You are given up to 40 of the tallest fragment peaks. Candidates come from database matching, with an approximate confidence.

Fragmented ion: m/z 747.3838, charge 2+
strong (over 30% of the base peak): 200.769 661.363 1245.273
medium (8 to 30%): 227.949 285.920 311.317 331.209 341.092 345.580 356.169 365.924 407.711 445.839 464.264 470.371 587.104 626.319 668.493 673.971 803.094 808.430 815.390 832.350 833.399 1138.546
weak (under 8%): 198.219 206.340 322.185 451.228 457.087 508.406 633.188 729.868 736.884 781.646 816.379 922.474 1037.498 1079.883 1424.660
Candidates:
#1 EIITDNFPIQ(deam)FR: high, 99%
Modifications: deamidation on Q10; Formula: C69H104N16O21; Monoisotopic mass: 1492.7562 Da; Backbone bonds with an ion: 8 of 11; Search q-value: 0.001; Organism: Bombyx mori; Neutral mass: 1492.753 Da
Identified fragments: y(2) 322.19 | y(3) 451.23 | y(5) 661.36 | y(6) 808.43 | y(7) 922.47 | y(8) 1037.50 | y(9) 1138.55 | y(10)²⁺ 626.32 | b(7) 833.40 | b(7)-H2O 815.39 | b(7)-NH3 816.38

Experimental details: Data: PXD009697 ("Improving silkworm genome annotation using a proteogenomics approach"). Organism: Bombyx mori. The digest was prepared with trypsin. Recorded on LTQ Orbitrap.